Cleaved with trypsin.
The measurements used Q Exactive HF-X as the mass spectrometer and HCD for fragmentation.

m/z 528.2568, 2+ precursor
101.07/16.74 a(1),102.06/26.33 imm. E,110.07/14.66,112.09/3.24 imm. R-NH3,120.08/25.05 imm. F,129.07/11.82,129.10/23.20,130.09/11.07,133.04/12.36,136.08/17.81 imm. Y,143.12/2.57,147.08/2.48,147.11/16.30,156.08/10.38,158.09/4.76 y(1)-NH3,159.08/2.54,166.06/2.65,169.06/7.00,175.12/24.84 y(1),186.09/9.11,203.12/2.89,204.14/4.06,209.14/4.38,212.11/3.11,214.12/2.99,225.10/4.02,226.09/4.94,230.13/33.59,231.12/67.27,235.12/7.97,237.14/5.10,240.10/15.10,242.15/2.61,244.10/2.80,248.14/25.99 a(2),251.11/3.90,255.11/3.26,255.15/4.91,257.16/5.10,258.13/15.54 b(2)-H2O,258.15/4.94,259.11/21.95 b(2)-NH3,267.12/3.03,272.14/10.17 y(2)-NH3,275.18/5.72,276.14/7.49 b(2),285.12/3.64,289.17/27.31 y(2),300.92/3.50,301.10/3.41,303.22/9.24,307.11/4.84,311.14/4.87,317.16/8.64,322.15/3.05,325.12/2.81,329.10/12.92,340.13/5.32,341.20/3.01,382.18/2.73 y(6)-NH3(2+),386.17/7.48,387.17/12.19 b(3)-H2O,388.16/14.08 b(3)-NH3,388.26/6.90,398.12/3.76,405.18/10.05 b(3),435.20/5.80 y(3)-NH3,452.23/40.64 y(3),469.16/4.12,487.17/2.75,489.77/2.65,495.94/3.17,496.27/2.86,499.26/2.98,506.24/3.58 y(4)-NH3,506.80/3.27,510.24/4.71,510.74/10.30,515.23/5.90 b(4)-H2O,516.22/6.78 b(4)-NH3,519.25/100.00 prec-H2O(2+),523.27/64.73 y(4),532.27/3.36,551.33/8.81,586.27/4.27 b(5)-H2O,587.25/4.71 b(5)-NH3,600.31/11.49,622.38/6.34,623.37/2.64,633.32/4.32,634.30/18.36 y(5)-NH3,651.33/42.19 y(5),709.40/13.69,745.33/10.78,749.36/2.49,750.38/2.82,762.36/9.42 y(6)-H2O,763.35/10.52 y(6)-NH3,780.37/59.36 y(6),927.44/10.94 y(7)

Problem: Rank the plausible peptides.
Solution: QFEQAYNR
Chance of being right: 0.99

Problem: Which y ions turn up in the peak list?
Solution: y1, y2, y3, y4, y5, y6 and y7.

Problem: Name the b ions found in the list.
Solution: b2 and b3.

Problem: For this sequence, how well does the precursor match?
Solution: Computed m/z 528.2489, giving +15.0 ppm error.